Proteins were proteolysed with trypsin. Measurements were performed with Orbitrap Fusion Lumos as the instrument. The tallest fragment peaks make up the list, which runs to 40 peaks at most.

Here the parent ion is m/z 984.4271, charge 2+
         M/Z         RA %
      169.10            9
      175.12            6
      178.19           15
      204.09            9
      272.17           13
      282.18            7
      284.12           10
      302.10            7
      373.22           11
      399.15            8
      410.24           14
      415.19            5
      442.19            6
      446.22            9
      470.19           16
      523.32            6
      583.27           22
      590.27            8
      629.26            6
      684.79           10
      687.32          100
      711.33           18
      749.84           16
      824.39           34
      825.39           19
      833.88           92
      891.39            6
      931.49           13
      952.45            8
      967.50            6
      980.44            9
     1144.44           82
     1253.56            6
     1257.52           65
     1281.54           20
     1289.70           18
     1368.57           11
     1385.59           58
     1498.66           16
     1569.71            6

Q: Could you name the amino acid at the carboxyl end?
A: Arginine, written R.

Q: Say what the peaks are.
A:
175.12 y1
272.17 y2
373.22 y3
590.27 y5
687.32 y6
1144.44 y9
1257.52 y10
629.26 y10 2+
1385.59 y11
1498.66 y12
749.84 y12 2+
1569.71 y13
833.88 y14 2+
891.39 y15 2+
302.10 b3
399.15 b4
470.19 b5
583.27 b6
711.33 b7
1281.54 b11
1368.57 y11-NH3
684.79 y11-NH3 2+
442.19 a5
169.10 internal-PA
282.18 internal-PAL
284.12 internal-DPA
410.24 internal-PALQ
523.32 internal-PALQI

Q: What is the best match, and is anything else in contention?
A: GEDPALQIC(+57.02)C(+57.02)HPGC(+57.02)TPR
How sure: secure, 99%

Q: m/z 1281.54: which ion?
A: m/z 1281.54 is due to b11, that is, the first 11 residues (GEDPALQICCH), charge 1+.